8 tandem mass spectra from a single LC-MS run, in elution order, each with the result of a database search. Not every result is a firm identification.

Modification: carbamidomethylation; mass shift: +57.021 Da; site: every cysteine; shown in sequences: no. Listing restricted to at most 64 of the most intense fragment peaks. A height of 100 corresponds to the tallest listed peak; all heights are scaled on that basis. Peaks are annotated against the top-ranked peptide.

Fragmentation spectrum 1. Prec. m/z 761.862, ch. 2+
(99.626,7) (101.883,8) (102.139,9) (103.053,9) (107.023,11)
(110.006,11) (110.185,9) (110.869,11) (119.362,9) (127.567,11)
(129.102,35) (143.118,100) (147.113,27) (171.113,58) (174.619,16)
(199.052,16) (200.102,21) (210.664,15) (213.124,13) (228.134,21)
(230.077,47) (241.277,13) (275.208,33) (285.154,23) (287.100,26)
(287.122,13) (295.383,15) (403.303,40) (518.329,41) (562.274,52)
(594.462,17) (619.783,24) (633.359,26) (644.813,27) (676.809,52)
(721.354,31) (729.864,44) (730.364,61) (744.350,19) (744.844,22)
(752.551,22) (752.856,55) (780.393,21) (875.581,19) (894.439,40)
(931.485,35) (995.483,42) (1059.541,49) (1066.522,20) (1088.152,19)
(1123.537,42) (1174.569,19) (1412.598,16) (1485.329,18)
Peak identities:
m/z 147.113: y(1) +K
m/z 275.208: y(2) +K
m/z 403.303: y(3) +K
m/z 518.329: y(4) +D
m/z 633.359: y(5) +D
m/z 780.393: y(6) +M[Oxidation]
m/z 894.439: y(7) +N
m/z 995.483: y(8) +T
m/z 1066.522: y(9) +A
m/z 1123.537: y(10) +G
m/z 562.274: y(10)++
m/z 619.783: y(11)++ +D
m/z 676.809: y(12)++ +N
m/z 171.113: b(2) +GL
m/z 285.154: b(3) +N
m/z 129.102: y(1)-H2O
m/z 931.485: y(8)-CH4SO
m/z 1059.541: y(10)-CH4SO
m/z 1174.569: y(11)-CH4SO
m/z 644.813: y(12)-CH4SO++
m/z 143.118: a(2)
m/z 729.864: p-CH4SO++
m/z 752.856: p-H2O++
m/z 228.134: LN internal
m/z 230.077: ND internal
m/z 287.100: NDG internal
m/z 730.364: p-CH4SO++ iso1
First choice: GLNDGATNM[Oxidation]DDKKK
Est. probability: 99%
Lower-ranked matches: n/a
Elemental formula: C60H103N19O25S; Calculated mass: 1521.7093 Da; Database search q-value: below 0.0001

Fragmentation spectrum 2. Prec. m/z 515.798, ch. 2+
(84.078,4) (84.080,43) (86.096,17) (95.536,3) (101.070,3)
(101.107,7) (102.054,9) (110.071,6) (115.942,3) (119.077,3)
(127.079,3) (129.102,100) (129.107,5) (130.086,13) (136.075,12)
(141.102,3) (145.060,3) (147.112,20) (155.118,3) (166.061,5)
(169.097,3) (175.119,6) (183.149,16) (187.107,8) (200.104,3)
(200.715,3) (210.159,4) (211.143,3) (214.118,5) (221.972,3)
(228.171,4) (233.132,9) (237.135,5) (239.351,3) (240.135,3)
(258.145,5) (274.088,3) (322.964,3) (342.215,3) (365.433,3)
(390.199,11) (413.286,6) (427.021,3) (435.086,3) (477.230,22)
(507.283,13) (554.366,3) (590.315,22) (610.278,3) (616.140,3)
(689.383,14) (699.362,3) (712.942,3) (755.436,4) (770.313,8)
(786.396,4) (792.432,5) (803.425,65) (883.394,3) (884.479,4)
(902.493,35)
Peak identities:
m/z 147.112: y(1) +K
m/z 390.199: y(4) +GGE
m/z 477.230: y(5) +S
m/z 590.315: y(6) +L
m/z 689.383: y(7) +V
m/z 803.425: y(8) +N
m/z 902.493: y(9) +V
m/z 228.171: b(2) +KV
m/z 342.215: b(3) +N
m/z 554.366: b(5) +VL
m/z 755.436: b(8) +SGG
m/z 884.479: b(9) +E
m/z 129.102: y(1)-H2O
m/z 130.086: y(1)-NH3
m/z 258.145: y(2)-H2O
m/z 786.396: y(8)-NH3
m/z 210.159: b(2)-H2O
m/z 211.143: b(2)-NH3
m/z 101.107: a(1)
m/z 507.283: p-NH3++
m/z 145.060: SG internal
m/z 214.118: VN internal
m/z 84.080: Imm-K-NH3
m/z 86.096: Imm-L/I
m/z 102.054: Imm-E
First choice: KVNVLSGGEK
Est. probability: 99%
Lower-ranked matches: n/a
Elemental formula: C44H79N13O15; Calculated mass: 1029.5819 Da; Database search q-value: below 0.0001

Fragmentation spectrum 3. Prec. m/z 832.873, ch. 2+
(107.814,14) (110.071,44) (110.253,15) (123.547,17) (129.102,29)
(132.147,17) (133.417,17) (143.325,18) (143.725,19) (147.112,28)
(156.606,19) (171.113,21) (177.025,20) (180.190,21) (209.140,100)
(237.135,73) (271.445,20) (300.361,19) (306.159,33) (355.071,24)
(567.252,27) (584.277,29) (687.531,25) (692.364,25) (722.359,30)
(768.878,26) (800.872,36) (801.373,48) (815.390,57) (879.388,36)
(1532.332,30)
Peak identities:
m/z 147.112: y(1) +K
m/z 237.135: b(2) +HV
m/z 722.359: b(7)
m/z 129.102: y(1)-H2O
m/z 879.388: y(7)-CH4SO
m/z 209.140: a(2)
m/z 800.872: p-CH4SO++
m/z 110.071: Imm-H
m/z 801.373: p-CH4SO++ iso1
First choice: HVGNVTNPFEM[Oxidation]M[Oxidation]EK
Est. probability: 60%
Lower-ranked matches: something unlisted (40%)

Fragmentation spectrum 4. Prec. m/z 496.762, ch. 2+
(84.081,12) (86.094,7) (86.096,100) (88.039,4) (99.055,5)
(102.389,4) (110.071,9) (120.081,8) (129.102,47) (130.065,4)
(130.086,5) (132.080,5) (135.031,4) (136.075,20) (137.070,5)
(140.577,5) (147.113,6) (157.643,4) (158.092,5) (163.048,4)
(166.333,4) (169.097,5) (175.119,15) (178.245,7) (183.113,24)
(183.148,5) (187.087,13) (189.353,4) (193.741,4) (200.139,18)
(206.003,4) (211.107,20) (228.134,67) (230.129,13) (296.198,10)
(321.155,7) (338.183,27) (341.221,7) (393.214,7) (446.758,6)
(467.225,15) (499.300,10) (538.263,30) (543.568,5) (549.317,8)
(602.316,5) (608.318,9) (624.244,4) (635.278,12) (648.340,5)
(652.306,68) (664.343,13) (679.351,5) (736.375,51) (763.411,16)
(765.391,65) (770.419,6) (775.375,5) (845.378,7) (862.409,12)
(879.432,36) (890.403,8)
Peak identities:
m/z 175.119: y(1) +R
m/z 338.183: y(2) +Y
m/z 467.225: y(3) +E
m/z 538.263: y(4) +A
m/z 652.306: y(5) +N
m/z 765.391: y(6) +L
m/z 879.432: y(7) +N
m/z 228.134: b(2) +LN
m/z 341.221: b(3) +L
m/z 158.092: y(1)-NH3
m/z 321.155: y(2)-NH3
m/z 635.278: y(5)-NH3
m/z 862.409: y(7)-NH3
m/z 211.107: b(2)-NH3
m/z 200.139: a(2)
m/z 86.096: Imm-L/I
m/z 136.075: Imm-Y
First choice: LNLNAEYR
Est. probability: 99%
Lower-ranked matches: n/a
Elemental formula: C43H69N13O14; Calculated mass: 991.5087 Da; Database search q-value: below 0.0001

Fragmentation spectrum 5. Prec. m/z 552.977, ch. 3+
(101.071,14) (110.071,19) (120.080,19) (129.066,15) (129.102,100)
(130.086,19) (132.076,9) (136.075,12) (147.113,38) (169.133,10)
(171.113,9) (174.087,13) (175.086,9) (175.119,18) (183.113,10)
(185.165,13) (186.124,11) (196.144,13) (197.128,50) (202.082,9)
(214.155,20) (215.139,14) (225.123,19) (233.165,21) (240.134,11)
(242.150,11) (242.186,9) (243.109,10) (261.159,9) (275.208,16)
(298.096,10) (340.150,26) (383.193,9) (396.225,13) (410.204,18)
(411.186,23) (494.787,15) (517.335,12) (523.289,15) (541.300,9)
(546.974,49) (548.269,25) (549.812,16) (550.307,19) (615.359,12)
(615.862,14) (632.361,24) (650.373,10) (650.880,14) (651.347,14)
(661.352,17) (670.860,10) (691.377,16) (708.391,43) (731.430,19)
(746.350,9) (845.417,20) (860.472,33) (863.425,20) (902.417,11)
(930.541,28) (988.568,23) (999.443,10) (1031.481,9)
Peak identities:
m/z 147.113: y(1) +K
m/z 275.208: y(2) +K
m/z 517.335: y(4) +EL
m/z 632.361: y(5) +D
m/z 731.430: y(6) +V
m/z 860.472: y(7) +E
m/z 988.568: y(8) +K
m/z 494.787: y(8)++
m/z 615.359: y(10)++ +LQ
m/z 650.880: y(11)++ +A
m/z 708.391: y(12)++ +D
m/z 242.150: b(2) +QI
m/z 541.300: b(5) +DAL
m/z 129.102: y(1)-H2O
m/z 130.086: y(1)-NH3
m/z 549.812: y(9)-H2O++
m/z 550.307: y(9)-NH3++
m/z 225.123: b(2)-NH3
m/z 340.150: b(3)-NH3
m/z 410.204: b(4)-H2O
m/z 411.186: b(4)-NH3
m/z 523.289: b(5)-H2O
m/z 651.347: b(6)-H2O
m/z 101.071: a(1)
m/z 214.155: a(2)
m/z 546.974: p-H2O+++
m/z 242.186: LK internal
m/z 615.862: y(10)++ iso1
First choice: QIDALQKEVDELKK
Est. probability: 99%
Lower-ranked matches: n/a
Elemental formula: C72H125N19O25; Calculated mass: 1655.9094 Da; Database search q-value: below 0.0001; Protein: UDP-3-O-acylglucosamine N-acyltransferase (lpxD, A0A2A6EGN5); Taxon: Prevotella intermedia

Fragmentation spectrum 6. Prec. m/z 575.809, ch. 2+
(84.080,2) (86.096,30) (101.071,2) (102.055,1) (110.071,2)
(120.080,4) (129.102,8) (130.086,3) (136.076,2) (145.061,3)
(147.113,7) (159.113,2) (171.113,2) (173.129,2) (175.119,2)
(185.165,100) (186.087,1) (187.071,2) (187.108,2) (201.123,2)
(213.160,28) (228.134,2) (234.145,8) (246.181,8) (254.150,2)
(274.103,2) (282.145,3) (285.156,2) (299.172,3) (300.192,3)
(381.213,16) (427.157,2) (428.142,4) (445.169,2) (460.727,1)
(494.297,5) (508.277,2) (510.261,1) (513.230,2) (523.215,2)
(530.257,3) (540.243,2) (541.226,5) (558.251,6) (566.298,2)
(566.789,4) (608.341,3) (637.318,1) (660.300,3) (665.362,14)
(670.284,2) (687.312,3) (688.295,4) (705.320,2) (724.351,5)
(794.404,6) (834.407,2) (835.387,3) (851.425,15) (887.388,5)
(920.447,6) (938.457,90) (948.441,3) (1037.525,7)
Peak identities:
m/z 147.113: y(1) +K
m/z 234.145: y(2) +S
m/z 381.213: y(3) +F
m/z 494.297: y(4) +L
m/z 608.341: y(5) +N
m/z 665.362: y(6) +G
m/z 794.404: y(7) +E
m/z 851.425: y(8) +G
m/z 938.457: y(9) +S
m/z 1037.525: y(10) +V
m/z 213.160: b(2) +LV
m/z 300.192: b(3) +S
m/z 129.102: y(1)-H2O
m/z 130.086: y(1)-NH3
m/z 920.447: y(9)-H2O
m/z 460.727: y(9)-H2O++
m/z 510.261: y(10)-H2O++
m/z 185.165: a(2)
m/z 145.061: SG internal
m/z 159.113: VS-CO internal
m/z 187.071: GE internal
m/z 187.108: VS internal
m/z 228.134: NL internal
m/z 274.103: SGE internal
m/z 285.156: GNL internal
m/z 84.080: Imm-K-NH3
m/z 86.096: Imm-L/I
m/z 102.055: Imm-E
m/z 120.080: Imm-F
First choice: LVSGEGNLFSK
Est. probability: 99%
Lower-ranked matches: n/a
Elemental formula: C51H83N13O17; Calculated mass: 1149.6030 Da; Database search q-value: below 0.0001
Apparently also in the isolation window: QGLQSEFDVK, 2+, precursor 575.79. Ions: b(2) 186.087, y(2) 246.181, b(3) 299.172, y(4) 508.277, y(5) 637.318, y(6) 724.351

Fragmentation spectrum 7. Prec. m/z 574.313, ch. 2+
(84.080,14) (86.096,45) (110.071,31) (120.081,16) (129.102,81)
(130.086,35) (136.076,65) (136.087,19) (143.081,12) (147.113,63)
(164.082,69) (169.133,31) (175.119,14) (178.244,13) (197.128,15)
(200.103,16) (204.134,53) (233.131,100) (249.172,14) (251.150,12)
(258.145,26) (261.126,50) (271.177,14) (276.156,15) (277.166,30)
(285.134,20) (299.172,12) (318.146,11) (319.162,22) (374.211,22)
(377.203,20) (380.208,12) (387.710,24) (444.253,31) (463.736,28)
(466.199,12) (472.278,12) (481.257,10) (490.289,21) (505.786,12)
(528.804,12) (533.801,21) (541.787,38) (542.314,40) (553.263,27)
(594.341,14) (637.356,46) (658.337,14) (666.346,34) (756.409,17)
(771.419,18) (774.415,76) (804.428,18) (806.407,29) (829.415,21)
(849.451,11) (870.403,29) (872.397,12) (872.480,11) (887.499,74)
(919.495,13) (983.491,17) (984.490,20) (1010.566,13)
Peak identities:
m/z 147.113: y(1) +K
m/z 276.156: y(2) +E
m/z 377.203: y(3) +T
m/z 490.289: y(4) +L
m/z 637.356: y(5) +F
m/z 774.415: y(6) +H
m/z 387.710: y(6)++
m/z 887.499: y(7) +I
m/z 444.253: y(7)++
m/z 261.126: b(2) +M[Oxidation]I
m/z 374.211: b(3) +I
m/z 658.337: b(5) +HF
m/z 771.419: b(6) +L
m/z 129.102: y(1)-H2O
m/z 130.086: y(1)-NH3
m/z 258.145: y(2)-H2O
m/z 472.278: y(4)-H2O
m/z 756.409: y(6)-H2O
m/z 197.128: b(2)-CH4SO
m/z 594.341: b(5)-CH4SO
m/z 233.131: a(2)
m/z 542.314: p-CH4SO++
m/z 251.150: IH internal
m/z 285.134: HF internal
m/z 84.080: Imm-K-NH3
m/z 86.096: Imm-L/I
m/z 110.071: Imm-H
m/z 120.081: Imm-F
First choice: M[Oxidation]IIHFLTEK
Est. probability: 99%
Lower-ranked matches: n/a
Elemental formula: C53H86N12O14S; Calculated mass: 1146.6107 Da; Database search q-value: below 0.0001
Apparently also in the isolation window: YGPYIAYDGK, 2+, precursor 573.78. Ions: y(2) 204.134, b(3) 318.146, y(3) 319.162, y(5) 553.263, y(6) 666.346

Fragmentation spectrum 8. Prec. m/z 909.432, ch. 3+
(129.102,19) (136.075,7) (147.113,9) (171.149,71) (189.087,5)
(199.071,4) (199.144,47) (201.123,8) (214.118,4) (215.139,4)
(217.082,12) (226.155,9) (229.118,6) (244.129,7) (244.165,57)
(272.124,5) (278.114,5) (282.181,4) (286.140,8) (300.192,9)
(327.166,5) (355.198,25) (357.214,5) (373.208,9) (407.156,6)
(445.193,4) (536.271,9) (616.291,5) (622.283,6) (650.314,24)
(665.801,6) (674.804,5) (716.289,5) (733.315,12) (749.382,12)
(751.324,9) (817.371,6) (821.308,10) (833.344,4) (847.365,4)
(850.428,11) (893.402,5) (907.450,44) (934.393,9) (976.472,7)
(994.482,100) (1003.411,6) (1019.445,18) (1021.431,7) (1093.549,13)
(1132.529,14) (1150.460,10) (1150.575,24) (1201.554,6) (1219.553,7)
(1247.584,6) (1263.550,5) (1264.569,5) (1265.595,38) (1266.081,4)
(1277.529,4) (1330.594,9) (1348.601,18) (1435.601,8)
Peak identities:
m/z 147.113: y(1) +K
m/z 244.165: y(2) +P
m/z 373.208: y(3) +E
m/z 536.271: y(4) +Y
m/z 650.314: y(5) +N
m/z 749.382: y(6) +V
m/z 850.428: y(7) +T
m/z 907.450: y(8) +G
m/z 994.482: y(9) +S
m/z 1093.549: y(10) +V
m/z 1150.575: y(11) +G
m/z 1265.595: y(12) +D
m/z 1264.569: y(23)++
m/z 199.144: b(2) +VV
m/z 300.192: b(3) +T
m/z 616.291: b(6) +SDN
m/z 1019.445: b(9) +CKD
m/z 1132.529: b(10) +L
m/z 1219.553: b(11) +S
m/z 1348.601: b(12) +E
m/z 674.804: b(12)++
m/z 817.371: b(15)++ +IDG
m/z 129.102: y(1)-H2O
m/z 226.155: y(2)-H2O
m/z 355.198: y(3)-H2O
m/z 976.472: y(9)-H2O
m/z 1247.584: y(12)-H2O
m/z 282.181: b(3)-H2O
m/z 1201.554: b(11)-H2O
m/z 1330.594: b(12)-H2O
m/z 665.801: b(12)-H2O++
m/z 171.149: a(2)
m/z 189.087: TS internal
m/z 199.071: SE-H2O internal
m/z 201.123: VT internal
m/z 214.118: VN internal
m/z 217.082: SE internal
m/z 229.118: DL internal
m/z 244.129: KD internal
m/z 272.124: DGV internal
m/z 278.114: NY internal
m/z 286.140: IDG internal
m/z 357.214: KDL internal
m/z 407.156: NYE internal
m/z 445.193: DLSE internal
m/z 136.075: Imm-Y
First choice: VVTSDNCKDLSEIDGVSGTVNYEPK
Est. probability: 99%
Lower-ranked matches: n/a
Elemental formula: C114H184N30O45S; Calculated mass: 2725.2753 Da; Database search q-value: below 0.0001

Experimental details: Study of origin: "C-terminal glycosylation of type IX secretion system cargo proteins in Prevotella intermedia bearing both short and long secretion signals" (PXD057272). Sample origin: Prevotella intermedia ATCC 25611 = DSM 20706. Digestion was done with trypsin. The instrument was Orbitrap Fusion Lumos.